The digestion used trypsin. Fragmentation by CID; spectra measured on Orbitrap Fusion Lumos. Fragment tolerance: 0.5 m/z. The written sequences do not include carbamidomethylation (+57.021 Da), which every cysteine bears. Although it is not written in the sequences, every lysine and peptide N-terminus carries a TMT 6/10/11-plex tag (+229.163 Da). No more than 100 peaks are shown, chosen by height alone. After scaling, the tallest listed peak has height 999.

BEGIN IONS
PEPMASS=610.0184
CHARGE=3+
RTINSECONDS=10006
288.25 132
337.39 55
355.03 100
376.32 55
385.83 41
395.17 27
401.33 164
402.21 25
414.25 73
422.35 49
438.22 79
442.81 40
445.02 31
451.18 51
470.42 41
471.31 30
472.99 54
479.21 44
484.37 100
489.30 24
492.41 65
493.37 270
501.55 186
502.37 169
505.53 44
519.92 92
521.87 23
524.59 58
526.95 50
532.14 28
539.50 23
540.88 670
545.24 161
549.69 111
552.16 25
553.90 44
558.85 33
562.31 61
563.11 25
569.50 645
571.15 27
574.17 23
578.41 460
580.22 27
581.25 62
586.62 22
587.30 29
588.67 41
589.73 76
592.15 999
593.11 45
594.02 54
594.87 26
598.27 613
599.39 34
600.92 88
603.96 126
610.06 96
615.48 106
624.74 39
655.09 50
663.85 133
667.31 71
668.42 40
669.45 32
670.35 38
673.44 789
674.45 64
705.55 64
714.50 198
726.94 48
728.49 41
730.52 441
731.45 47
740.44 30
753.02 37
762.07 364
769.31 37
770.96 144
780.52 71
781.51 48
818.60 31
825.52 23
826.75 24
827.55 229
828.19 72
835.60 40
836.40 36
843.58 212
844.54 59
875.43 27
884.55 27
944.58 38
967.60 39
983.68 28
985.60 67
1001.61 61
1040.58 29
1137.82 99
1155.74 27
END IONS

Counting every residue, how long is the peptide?
Number of residues: 15.

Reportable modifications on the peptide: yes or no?
No.

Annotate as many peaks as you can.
{"288.25": "y2", "401.33": "y3", "502.37": "y4", "615.48": "y5", "730.52": "y6", "843.58": "y7", "422.35": "y7(2+)", "944.58": "y8", "1001.61": "y9", "501.55": "y9(2+)", "1155.74": "y11", "578.41": "y11(2+)", "545.24": "b3", "673.44": "b4", "884.55": "b7", "985.60": "b8", "493.37": "b8(2+)", "549.69": "b9(2+)", "663.85": "b11(2+)", "714.50": "b12(2+)", "770.96": "b13(2+)", "569.50": "y11-H2O(2+)", "540.88": "b9-H2O(2+)", "598.27": "b10-H2O(2+)", "762.07": "b13-H2O(2+)", "484.37": "y4-H2O or b8-H2O(2+)", "827.55": "b6 or b14(2+)", "402.21": "y3 isotope", "674.45": "b4 isotope", "731.45": "y6 isotope", "844.54": "y7 isotope"}

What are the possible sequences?
SLDQPGGTLDLTLIR
Certainty: 0.99